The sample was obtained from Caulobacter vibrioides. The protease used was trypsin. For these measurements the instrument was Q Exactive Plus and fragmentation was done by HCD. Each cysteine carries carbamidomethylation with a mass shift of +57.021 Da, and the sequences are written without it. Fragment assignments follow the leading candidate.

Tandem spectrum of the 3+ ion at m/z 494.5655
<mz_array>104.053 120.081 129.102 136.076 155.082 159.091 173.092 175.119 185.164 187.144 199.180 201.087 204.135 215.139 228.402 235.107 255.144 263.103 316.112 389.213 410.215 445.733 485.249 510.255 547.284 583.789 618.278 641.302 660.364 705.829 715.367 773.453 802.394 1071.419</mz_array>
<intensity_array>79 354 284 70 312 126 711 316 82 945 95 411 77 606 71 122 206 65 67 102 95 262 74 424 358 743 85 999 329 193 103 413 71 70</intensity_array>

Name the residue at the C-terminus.
Arginine, i.e. R.

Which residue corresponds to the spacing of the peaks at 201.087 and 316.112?
Gap: 115.025 | Match: aspartate (D) | Residue mass: 115.027

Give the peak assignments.
y1 +R at 175.119, y7++ at 410.215, y8++ +A at 445.733, y9++ +E at 510.255, y10++ +F at 583.789, y11++ +D at 641.302, y12++ +E at 705.829, b2 +AE at 201.087, b3 +D at 316.112, y5-NH3 at 618.278, y7-NH3 at 802.394, a2 at 173.092, internal DF-CO at 235.107, internal DF at 263.103, F immonium at 120.081

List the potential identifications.
AEDFEAALGSCRR - 0.99

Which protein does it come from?
Methylcrotonyl-CoA carboxylase biotin-containing subunit (CCNA_02250, A0A0H3C9X8), residues 174 to 186.

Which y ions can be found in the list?
y1, y7, y8, y9, y10, y11 and y12.

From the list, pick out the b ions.
b2 and b3.

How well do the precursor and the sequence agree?
The m/z should be 494.5649 in theory, so the error is +1.2 ppm.